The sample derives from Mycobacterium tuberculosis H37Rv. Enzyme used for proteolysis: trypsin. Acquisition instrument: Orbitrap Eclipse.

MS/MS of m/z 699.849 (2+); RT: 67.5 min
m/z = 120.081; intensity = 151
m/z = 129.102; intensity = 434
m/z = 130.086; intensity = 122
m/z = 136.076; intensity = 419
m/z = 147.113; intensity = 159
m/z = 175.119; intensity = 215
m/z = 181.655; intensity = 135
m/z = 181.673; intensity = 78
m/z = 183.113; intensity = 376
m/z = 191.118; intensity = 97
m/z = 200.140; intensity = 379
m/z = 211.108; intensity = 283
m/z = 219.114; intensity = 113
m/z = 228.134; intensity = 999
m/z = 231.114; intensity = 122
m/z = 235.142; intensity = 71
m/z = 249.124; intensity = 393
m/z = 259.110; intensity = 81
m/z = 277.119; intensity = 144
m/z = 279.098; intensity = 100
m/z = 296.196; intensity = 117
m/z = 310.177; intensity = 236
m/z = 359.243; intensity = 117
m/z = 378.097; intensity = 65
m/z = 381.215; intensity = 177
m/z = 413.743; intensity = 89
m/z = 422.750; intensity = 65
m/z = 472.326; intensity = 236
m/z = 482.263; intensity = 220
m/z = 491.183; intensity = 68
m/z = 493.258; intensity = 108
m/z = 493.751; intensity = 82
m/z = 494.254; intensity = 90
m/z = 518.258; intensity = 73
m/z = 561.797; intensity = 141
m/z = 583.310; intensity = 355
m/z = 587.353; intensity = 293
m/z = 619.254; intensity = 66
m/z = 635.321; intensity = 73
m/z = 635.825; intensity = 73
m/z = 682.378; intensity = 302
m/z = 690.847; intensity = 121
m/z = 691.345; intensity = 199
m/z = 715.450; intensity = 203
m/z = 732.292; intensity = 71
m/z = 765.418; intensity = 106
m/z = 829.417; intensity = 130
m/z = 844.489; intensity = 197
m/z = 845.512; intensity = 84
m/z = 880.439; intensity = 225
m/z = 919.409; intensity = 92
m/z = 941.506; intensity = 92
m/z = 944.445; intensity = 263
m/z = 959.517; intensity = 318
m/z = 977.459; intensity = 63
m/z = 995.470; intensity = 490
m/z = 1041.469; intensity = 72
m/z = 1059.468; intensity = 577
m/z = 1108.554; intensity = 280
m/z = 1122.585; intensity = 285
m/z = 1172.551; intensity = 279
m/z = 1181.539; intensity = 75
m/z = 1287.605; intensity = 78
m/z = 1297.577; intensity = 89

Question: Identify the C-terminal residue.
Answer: R (arginine).

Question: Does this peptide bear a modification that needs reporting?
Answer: No, nothing to report.

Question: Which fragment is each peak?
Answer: {"175.119": "y(1) +R", "359.243": "y(3) +AL", "472.326": "y(4) +I", "587.353": "y(5) +D", "715.450": "y(6) +K", "844.489": "y(7) +E", "422.750": "y(7)++", "959.517": "y(8) +D", "1122.585": "y(9) +Y", "561.797": "y(9)++", "635.321": "y(10)++ +F", "277.119": "b(2) +EF", "413.743": "y(7)-H2O++", "941.506": "y(8)-H2O", "259.110": "b(2)-H2O", "249.124": "a(2)", "690.847": "parent-H2O++", "691.345": "parent-NH3++", "120.081": "F immonium", "136.076": "Y immonium", "635.825": "y(10)++ 13C"}

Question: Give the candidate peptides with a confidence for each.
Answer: EFYDEKDIALR [almost certain, 99%]
Probable co-eluting peptide: LNLDDM(ox)VTTAYK (2+, m/z 700.34): y(1) 147.113, b(2) 228.134, y(2) 310.177, y(3) 381.215, y(4) 482.263, y(5) 583.310, y(6) 682.378, y(7) 829.417, y(8) 944.445, y(9) 1059.468, y(10) 1172.551